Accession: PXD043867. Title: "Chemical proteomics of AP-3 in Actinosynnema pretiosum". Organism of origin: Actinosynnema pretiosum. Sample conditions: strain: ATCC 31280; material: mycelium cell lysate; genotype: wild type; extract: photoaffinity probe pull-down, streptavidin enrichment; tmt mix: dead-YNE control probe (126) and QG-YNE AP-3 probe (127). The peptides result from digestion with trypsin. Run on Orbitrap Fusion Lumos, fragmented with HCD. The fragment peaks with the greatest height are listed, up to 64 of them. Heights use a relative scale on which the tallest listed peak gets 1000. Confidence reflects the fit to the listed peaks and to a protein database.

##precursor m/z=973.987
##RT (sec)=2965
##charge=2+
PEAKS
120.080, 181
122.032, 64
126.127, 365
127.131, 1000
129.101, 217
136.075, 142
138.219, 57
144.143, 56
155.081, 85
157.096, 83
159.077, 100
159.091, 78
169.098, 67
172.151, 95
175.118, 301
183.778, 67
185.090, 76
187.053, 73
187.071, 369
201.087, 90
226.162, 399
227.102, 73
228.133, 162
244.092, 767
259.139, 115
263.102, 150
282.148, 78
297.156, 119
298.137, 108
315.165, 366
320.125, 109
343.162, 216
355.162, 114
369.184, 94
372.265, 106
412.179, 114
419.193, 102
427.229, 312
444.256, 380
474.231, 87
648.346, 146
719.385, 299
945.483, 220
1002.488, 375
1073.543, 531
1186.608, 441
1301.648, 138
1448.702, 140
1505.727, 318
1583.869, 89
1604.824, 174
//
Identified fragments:
ion	m/z
y1 +R	175.118
y4 +PAT	444.256
y6 +GF	648.346
y7 +A	719.385
y11	1073.543
y12 +I	1186.608
y13 +D	1301.648
y14 +F	1448.702
y15 +G	1505.727
y16 +V	1604.824
b2 +DA	187.071
b3 +G	244.092
b4 +V	343.162
b10	945.483
b11 +G	1002.488
y2-NH3	259.139
y4-NH3	427.229
a2	159.077
a4	315.165
GV-CO internal	129.101
GP internal	155.081
GV internal	157.096
PA internal	169.098
EA internal	201.087
PE internal	227.102
AGV internal	228.133
FD internal	263.102
PEA internal	298.137
GFD internal	320.125
AGPE internal	355.162
VGFD internal	419.193
imm(F)	120.080
Putative peptide: DAGVVGFDIAGPEAGFPATR
Conf.: 99%
PTMs: none | Chemical formula: C87H131N23O28 | Calculated monoisotopic mass: 1945.9534 Da | Matched intensity: 70% | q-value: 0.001 | Protein: Adenosine deaminase (add, A0AA45L3A2) | Location: 167-186 | Protein's organism: Actinosynnema pretiosum | Neutral mass: 1945.959 Da | Stretches of unproven order: D1-A2, P12-E13, G15-F16, P17-T19